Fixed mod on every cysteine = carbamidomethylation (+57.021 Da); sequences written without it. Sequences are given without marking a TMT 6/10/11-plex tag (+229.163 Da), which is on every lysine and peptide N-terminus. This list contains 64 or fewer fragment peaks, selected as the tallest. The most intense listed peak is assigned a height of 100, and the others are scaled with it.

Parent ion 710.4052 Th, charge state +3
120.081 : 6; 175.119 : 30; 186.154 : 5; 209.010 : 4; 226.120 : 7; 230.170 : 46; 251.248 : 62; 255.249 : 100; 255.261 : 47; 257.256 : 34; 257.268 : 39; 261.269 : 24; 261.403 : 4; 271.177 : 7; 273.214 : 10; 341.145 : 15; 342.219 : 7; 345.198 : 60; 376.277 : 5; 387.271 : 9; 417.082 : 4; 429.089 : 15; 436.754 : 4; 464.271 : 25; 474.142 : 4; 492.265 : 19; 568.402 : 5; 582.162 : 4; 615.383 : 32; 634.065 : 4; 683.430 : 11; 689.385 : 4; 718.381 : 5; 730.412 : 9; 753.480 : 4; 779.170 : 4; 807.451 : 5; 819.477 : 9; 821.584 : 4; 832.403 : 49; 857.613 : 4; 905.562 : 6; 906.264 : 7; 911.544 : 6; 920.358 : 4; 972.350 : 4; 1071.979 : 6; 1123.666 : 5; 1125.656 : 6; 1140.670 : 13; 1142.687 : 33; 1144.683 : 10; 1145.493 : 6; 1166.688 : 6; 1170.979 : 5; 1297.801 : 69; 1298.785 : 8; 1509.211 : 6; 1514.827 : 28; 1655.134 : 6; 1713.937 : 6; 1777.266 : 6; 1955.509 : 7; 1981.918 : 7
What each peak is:
  120.081 imm. F
  175.119 y1
  226.120 internal PGA
  230.170 intact tag
  271.177 y2-NH3
  341.145 internal PGAD
  345.198 b1
  387.271 y3
  464.271 a2
  492.265 b2
  568.402 internal PLK
  615.383 y5
  683.430 internal DPLK
  730.412 y6
  807.451 b11 2+
  819.477 y13 2+
  832.403 b6
  911.544 internal PLKDVE
  1297.801 y9
  1514.827 b10
Top hit: DFPGADPLKDVEVLR [very high]
Precursor error: +0.2 ppm
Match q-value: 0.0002
Measured neutral mass: 2128.194 Da
Order not fixed by the main ion series: P3-D6, P7-K9, V13-L14

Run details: Sampled organism(s): Cyprinodon variegatus. Recorded for this sample: run type: fraction series; material: liver; sex: male; TMT mix: 5 ethinyl estradiol 100 ng/L pools and 5 solvent control (DMSO) pools; time: 7 days exposure. Protein digestion was performed with trypsin. MS/MS acquired on LTQ Orbitrap Elite.